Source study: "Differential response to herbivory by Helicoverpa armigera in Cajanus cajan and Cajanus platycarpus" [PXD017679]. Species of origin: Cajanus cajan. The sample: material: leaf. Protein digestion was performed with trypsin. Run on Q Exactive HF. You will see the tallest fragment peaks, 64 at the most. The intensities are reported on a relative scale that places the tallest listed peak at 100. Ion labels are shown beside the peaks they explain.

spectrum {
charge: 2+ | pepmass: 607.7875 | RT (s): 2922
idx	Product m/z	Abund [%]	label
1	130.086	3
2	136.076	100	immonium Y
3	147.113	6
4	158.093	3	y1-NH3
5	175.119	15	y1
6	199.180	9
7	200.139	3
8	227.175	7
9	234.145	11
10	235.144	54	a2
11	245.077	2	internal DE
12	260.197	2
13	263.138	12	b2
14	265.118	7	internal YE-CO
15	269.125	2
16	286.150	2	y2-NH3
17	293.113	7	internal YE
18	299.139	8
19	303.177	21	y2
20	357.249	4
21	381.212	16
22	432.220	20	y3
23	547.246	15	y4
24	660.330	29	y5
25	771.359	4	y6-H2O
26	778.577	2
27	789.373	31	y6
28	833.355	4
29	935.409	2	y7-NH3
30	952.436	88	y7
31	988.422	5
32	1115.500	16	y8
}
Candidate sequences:
  VYYELDEQR - confident, 99%
Elemental formula: C54H79N13O19
Share of listed intensity explained: 84%
Bonds covered: 8 of 8
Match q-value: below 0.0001
Source protein: 2-oxoglutarate dehydrogenase, mitochondrial (KK1_008176, A0A151U7Z5)
Residues whose order the peaks leave open: none